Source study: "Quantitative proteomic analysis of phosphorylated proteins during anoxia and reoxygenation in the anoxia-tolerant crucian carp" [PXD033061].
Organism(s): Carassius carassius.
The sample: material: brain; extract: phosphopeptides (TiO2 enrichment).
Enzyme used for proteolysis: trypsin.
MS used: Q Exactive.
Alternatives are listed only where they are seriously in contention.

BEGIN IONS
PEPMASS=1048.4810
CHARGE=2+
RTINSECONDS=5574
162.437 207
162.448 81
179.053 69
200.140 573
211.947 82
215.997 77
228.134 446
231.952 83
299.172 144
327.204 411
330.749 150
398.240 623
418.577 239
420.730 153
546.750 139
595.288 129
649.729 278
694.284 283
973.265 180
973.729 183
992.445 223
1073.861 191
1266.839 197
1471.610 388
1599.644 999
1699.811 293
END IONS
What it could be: {"NIVAVGAGFC[Carbamidomethyl]DGLQC[Carbamidomethyl]GDNTK": "90%"}
PTMs: carbamidomethylation on C10 and carbamidomethylation on C15 | Calculated mass: 2094.9463 Da | Error: +0.6 ppm | Backbone bonds with an ion: 7 of 19 | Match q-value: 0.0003 | Observed mass: 2094.947 Da | Order not shown by the fragments: N1-I2, G6-A7, G8-D11, G12-Q14, C15-K20
Matched peaks:
a2 200.140
b2 228.134
int. GLQ 299.172
b3 327.204
b4 398.240
y6 694.284
y9 992.445
y13 1471.610
y15 1599.644